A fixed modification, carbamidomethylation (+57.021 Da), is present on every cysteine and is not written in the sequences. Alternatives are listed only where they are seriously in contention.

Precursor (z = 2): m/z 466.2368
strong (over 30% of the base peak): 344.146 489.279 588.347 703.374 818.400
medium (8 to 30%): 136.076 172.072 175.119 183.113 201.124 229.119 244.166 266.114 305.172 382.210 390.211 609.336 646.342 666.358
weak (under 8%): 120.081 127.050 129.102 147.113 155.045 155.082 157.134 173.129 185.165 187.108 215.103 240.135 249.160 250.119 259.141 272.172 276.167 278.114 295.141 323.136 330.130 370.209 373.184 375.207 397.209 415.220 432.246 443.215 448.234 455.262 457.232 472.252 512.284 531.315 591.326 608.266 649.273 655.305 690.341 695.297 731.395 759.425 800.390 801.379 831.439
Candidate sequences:
  [Gln->pyro-Glu]-QGPGPGPGGPK	near certain, 99%
Calculated mass: 930.4559 Da | Error: +3.3 ppm | Matched intensity: 18% | Backbone bonds with an ion: 7 of 10 | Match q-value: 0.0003 | Protein match: Splicing factor proline/glutamine rich (polypyrimidine tract binding protein associated) (Sfpq, A0A8C2LX33) | Position in protein: 194-204 | Organism: Cricetulus griseus
Assignments:
129.102 y1-H2O
147.113 y1
244.166 y2
266.114 b3
295.141 a4
305.172 y7++
323.136 b4
382.210 y9++
455.262 y5
457.232 parent-H2O++
512.284 y6
609.336 y7
666.358 y8
Probable second peptide in the scan: IDDVVNTR, charge 2, m/z 466.25; its peaks: y1 175.119, b2 229.119, y2 276.167, b3 344.146, y3 390.211, b4 443.215, y4 489.279, y5 588.347, y6 703.374, y7 818.400

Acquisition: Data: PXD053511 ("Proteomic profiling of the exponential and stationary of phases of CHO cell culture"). Taxon: Cricetulus griseus. A non-antibody-producing CHO-K1GS cell line was grown in shake flasks to compare the proteome of exponential and stationary growth phases. Cells were harvested at 96 h (exponential, n = 4 flasks) and at 168 h (stationary, n = 4 flasks) after seeding. Sample details: strain: CHO-K1GS (non-antibody producing); material: cell pellet; medium: CD FortiCHO with 4 mM L-glutamine; treatment: cycloheximide before harvest; dose: 100 µg/ml for 5 min; time: 96 h (exponential phase). Proteins were cut into peptides with trypsin. Instrument: Orbitrap Eclipse, HCD.